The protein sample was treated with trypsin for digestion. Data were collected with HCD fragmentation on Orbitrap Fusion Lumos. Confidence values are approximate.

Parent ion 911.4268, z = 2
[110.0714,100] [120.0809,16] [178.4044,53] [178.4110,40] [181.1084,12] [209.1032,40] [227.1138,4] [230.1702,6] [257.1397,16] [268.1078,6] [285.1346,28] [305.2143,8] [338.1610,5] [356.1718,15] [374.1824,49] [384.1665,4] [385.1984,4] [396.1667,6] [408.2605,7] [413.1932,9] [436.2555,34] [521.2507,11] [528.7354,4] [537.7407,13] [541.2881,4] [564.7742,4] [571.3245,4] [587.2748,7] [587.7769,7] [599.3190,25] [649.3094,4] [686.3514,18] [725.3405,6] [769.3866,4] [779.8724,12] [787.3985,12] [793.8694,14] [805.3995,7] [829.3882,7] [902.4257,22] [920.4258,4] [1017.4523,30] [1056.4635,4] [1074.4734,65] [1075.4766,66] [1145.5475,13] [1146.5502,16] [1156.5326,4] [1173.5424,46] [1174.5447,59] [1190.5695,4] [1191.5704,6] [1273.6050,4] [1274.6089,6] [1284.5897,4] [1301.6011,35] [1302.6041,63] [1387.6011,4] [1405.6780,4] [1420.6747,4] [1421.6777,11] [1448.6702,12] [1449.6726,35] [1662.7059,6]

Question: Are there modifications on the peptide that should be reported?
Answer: Yes. Present: a TMTpro tag on the N-terminus.

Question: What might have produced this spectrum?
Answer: {"[TMTpro]-MYSTDDGVQFHAF": 0.99}

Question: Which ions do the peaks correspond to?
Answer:
110.07 immonium H
1075.48 b7 iso1
1074.47 b7
1174.54 b8 iso1
374.18 y3
1173.54 b8
209.10 internal-HA
1301.60 b9
436.26 b1
1017.45 b6
285.13 internal-FH
599.32 b2
902.43 b5
686.35 b3
120.08 immonium F
257.14 internal-FH-28
1146.55 a8 iso1
356.17 y3-18
1145.55 a8
181.11 internal-HA-28
787.40 b4
1448.67 b10
521.25 y4
413.19 internal-QFH
305.21 tag ion
408.26 a1
805.40 y7
1274.61 a9 iso1
1273.61 a9
649.31 y5
1420.67 a10
1056.46 b7-18
920.43 y8
571.32 a2
769.39 b4-18

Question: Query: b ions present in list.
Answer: b1, b2, b3, b4, b5, b6, b7, b8, b9 and b10.

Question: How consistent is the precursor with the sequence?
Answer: We calculate m/z 911.4255, so the error is +1.4 ppm.